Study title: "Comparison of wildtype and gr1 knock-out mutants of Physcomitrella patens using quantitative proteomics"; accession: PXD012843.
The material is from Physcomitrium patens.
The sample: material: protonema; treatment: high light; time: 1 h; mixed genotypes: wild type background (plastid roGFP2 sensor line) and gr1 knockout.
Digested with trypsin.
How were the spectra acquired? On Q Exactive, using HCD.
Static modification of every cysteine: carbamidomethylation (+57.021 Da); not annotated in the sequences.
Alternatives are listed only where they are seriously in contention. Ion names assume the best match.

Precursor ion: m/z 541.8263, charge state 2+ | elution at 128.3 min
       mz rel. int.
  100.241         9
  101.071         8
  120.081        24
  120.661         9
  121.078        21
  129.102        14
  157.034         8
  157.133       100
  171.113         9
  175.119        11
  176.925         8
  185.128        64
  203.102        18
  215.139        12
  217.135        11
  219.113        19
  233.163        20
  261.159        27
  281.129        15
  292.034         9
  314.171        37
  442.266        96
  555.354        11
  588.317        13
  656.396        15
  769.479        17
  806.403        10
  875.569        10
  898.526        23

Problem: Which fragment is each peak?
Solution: y4+ = 442.266 | y5+ = 555.354 | y6+ = 656.396 | y7+ = 769.479 | y8+ = 898.526 | b2+ = 185.128 | b3+ = 314.171 | y1-H2O+ = 129.102 | a2+ = 157.133 | internal-LT = 215.139

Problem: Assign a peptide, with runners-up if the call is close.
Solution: AIELTLPPTK [0.99]

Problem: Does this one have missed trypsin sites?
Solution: None.

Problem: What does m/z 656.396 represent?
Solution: m/z 656.396 corresponds to y6+, i.e. the last 6 residues (TLPPTK), charge 1+.

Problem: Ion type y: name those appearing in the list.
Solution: y4, y5, y6, y7 and y8.

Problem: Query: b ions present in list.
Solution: b2 and b3.